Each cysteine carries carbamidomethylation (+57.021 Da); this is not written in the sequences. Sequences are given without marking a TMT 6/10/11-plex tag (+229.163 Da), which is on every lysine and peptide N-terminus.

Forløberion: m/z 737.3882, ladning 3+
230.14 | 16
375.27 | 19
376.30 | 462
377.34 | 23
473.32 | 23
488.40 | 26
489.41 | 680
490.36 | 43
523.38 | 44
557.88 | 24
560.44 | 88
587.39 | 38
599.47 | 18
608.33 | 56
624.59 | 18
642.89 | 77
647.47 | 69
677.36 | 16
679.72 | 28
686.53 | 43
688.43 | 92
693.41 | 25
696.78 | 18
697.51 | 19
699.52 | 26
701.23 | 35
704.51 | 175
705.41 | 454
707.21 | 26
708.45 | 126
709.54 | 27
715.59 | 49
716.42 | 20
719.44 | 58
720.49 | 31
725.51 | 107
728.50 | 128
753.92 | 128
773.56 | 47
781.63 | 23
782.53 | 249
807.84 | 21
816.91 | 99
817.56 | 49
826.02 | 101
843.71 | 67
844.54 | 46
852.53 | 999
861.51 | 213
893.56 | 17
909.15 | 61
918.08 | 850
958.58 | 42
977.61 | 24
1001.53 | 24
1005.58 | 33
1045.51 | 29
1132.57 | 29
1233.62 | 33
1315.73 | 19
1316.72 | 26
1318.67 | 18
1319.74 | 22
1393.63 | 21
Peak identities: 376.30 (y1), 377.34 (y1 iso1), 489.41 (y2), 490.36 (y2 iso1), 523.38 (b8²⁺), 557.88 (b9-H2O²⁺), 560.44 (y3), 587.39 (b4), 608.33 (b10-H2O²⁺), 647.47 (y4), 686.53 (y5-H2O), 688.43 (b11-H2O²⁺), 704.51 (y5), 753.92 (b12²⁺), 773.56 (b13-H2O²⁺), 782.53 (b13²⁺), 816.91 (b14-H2O²⁺), 817.56 (y6), 826.02 (b14²⁺), 852.53 (b15-H2O²⁺), 861.51 (b15²⁺), 909.15 (b16-H2O²⁺), 918.08 (b16²⁺), 958.58 (b7), 977.61 (y7), 1045.51 (b8), 1132.57 (b9), 1233.62 (b10), 1393.63 (b11)
Leading candidate: ASAQQENSSTCIGSAIK
Confidence: confident, 99%
Mods: only the fixed ones | Molecular formula: C85[13C]8H158N24[15N]2O33S | Theoretical neutral mass: 2209.1414 Da | Error: +0.6 ppm | Backbone bonds with an ion: 11 of 16 | From protein: CDKN2A-interacting protein (CDKN2AIP, Q9NXV6) | Location: 168-184 | Taxon: Homo sapiens | Observed mass: 2209.143 Da

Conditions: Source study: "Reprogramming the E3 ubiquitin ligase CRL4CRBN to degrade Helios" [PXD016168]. Sample: Homo sapiens. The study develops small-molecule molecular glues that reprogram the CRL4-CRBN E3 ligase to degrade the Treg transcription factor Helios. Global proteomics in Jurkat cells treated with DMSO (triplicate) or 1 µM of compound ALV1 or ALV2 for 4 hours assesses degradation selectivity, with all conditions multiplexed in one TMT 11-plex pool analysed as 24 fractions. Sample conditions: run type: fraction series; strain: Jurkat; material: cells; health: T-cell acute lymphoblastic leukemia cell line; time: 4 hours; tmt channels: vehicle (DMSO) x3, ALV1 1 µM, ALV2 1 µM; fraction: 8. Protease: trypsin. The instrument in this experiment was Orbitrap Fusion Lumos; ions were fragmented by CID. Low-resolution MS/MS; allow 0.5 m/z on fragment masses.